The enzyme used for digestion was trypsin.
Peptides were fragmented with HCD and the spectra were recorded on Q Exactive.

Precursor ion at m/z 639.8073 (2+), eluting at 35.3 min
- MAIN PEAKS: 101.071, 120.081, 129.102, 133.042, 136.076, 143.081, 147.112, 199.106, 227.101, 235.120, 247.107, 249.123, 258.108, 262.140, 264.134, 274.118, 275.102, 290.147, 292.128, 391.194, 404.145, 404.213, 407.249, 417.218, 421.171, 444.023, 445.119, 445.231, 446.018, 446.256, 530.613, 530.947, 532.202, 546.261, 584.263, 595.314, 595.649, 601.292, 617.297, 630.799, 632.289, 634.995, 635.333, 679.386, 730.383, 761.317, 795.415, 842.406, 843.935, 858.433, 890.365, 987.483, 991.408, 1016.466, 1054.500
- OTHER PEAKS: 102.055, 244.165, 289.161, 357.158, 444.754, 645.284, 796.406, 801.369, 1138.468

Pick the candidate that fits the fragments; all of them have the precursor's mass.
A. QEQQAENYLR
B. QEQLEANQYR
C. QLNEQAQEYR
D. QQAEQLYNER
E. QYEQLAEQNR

Answer: E, QYEQLAEQNR. How many b and y ions match? 2 for A, 1 for B, 0 for C, 0 for D and 9 for E.

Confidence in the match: very high
Assigned peaks:
101.07,a_1
102.06,E immonium
136.08,Y immonium
264.13,a_2
274.12,b_2-H2O
275.10,b_2-NH3
289.16,y_2
292.13,b_2
404.15,b_3-NH3
417.22,y_3
421.17,b_3
532.20,b_4-NH3
546.26,y_4
617.30,y_5
630.80,precursor-H2O 2+
645.28,b_5-NH3
730.38,y_6
858.43,y_7
987.48,y_8